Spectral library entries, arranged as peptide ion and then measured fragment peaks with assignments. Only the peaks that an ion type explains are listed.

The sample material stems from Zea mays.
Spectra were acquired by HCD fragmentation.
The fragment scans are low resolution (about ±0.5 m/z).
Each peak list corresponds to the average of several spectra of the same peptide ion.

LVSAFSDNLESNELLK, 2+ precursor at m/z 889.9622
1. 185.12: 999 (a2)
2. 260.14: 213 (y2)
3. 353.11: 310 (b4-H2O)
4. 703.32: 448 (y6)
5. 832.38: 527 (y7)
6. 945.46: 285 (y8)
7. 1059.48: 275 (y9)
8. 1060.51: 157 (y9 M+1)
9. 1174.51: 320 (y10)
10. 1261.54: 757 (y11)
11. 1262.57: 512 (y11 M+1)
12. 1408.64: 412 (y12)
13. 1409.67: 281 (y12 M+1)
14. 1479.65: 119 (y13)
15. 1566.74: 280 (y14)
16. 1567.72: 279 (y14 M+1)
Estimated confidence: 0.99